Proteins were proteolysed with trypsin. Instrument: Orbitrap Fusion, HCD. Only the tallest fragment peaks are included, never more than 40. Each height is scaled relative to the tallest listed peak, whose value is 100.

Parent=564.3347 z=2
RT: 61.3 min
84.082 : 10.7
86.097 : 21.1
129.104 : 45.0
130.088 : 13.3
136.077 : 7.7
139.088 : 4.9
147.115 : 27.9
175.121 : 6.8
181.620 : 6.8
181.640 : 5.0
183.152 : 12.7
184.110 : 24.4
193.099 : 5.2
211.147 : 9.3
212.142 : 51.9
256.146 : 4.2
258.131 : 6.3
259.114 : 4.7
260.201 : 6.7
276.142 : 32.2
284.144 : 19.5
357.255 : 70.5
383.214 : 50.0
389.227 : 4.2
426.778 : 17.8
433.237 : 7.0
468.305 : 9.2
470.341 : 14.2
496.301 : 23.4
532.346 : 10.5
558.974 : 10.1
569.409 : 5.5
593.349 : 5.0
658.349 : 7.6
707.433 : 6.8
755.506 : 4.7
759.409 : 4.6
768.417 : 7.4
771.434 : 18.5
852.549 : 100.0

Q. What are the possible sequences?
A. M[+15.9949]KPWVIPIK
Estimated probability: 0.99
Not ruled out: none

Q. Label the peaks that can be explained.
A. Imm-K-NH3 at 84.082 | Imm-L/I at 86.097 | y1-H2O at 129.104 | y1-NH3 at 130.088 | y1 at 147.115 | internal IP-CO at 183.152 | internal IP at 211.147 | b2-CH4SO at 212.142 | internal PW-CO at 256.146 | b2-H2O at 258.131 | b2-NH3 at 259.114 | y2 at 260.201 | b2 at 276.142 | internal PW at 284.144 | y3 at 357.255 | internal PWV at 383.214 | y7²⁺ at 426.778 | y4 at 470.341 | internal PWVI at 496.301 | precursor-CH4SO²⁺ at 532.346 | y5 at 569.409 | internal PWVIP at 593.349 | b5 at 658.349 | b6-CH4SO at 707.433 | b6 at 771.434 | y7 at 852.549